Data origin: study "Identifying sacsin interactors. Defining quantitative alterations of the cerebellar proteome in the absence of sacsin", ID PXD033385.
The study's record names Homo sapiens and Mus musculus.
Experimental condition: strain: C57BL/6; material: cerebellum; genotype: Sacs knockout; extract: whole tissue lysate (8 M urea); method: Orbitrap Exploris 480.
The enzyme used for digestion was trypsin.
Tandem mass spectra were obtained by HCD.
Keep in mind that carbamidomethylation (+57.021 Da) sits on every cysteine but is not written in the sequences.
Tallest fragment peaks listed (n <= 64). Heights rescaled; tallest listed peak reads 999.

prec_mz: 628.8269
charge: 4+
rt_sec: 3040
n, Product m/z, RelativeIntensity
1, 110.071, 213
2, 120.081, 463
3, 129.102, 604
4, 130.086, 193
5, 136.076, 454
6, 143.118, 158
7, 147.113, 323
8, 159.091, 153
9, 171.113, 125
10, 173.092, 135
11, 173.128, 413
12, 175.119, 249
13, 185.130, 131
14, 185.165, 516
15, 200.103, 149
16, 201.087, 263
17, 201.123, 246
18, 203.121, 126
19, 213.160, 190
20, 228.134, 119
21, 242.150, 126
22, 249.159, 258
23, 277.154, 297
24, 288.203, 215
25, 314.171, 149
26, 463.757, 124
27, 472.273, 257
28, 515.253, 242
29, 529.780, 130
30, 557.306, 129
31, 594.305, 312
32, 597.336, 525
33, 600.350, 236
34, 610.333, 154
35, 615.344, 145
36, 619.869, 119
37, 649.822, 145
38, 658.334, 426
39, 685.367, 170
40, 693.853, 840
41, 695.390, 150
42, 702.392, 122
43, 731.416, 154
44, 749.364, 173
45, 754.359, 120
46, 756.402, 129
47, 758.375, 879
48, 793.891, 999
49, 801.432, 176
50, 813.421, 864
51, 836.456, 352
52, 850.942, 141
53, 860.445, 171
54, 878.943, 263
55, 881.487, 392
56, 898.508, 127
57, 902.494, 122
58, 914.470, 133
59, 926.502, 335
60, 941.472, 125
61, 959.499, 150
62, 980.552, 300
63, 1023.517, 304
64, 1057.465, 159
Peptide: SLREAQAGLAEAQEDLEAERVAR
How sure: high, 90%
Elemental formula: C103H174N34O39; Precursor mass error: +4.3 ppm; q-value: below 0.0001; Source protein: Myosin-14 (Myh14, Q6URW6); Organism: Mus musculus; Stretches of unproven order: S1-L2, R3-A5, L16-A22
Explained peaks: 175.119 (y1), 472.273 (y8++), 529.780 (y9++), 594.305 (y10++), 658.334 (y11++), 693.853 (y12++), 758.375 (y13++), 793.891 (y14++), 878.943 (y16++), 914.470 (y17++), 201.123 (b2), 557.306 (b5), 685.367 (b6), 756.402 (b7), 813.421 (b8), 926.502 (b9), 463.757 (b9++), 649.822 (y11-NH3++), 749.364 (y13-H2O++), 173.128 (a2), 898.508 (a9), 143.118 (internal GL-CO), 171.113 (internal GL), 173.092 (internal EA-CO), 185.130 (internal LA), 200.103 (internal AQ), 201.087 (internal EA), 242.150 (internal AGL), 314.171 (internal LAE)